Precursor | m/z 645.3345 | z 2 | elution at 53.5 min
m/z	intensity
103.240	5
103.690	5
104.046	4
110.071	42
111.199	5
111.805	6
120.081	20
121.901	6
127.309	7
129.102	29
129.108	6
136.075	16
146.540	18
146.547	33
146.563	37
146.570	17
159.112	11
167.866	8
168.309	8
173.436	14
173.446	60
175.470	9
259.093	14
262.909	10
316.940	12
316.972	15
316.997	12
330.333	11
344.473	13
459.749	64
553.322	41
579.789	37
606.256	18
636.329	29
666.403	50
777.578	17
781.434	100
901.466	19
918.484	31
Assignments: 553.322 [y4], 666.403 [y5], 781.434 [y6], 918.484 [y7], 459.749 [y7^2+], 259.093 [b2], 579.789 [b9^2+], 901.466 [y7-NH3], 606.256 [b5-H2O], 636.329 [precursor-H2O^2+], 110.071 [imm(H)]
Sequence: EEIHDLHQRI
Match probability: 0.99
Modifications: none
Calculated mass: 1288.6524 Da
Mass error: +1.6 ppm
Share of listed intensity explained: 52%
Observed mass: 1288.654 Da

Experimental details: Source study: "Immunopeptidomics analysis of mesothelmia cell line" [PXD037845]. Sample source (organism): Homo sapiens. The peptides were measured without protease digestion. Spectrometer: Orbitrap Fusion.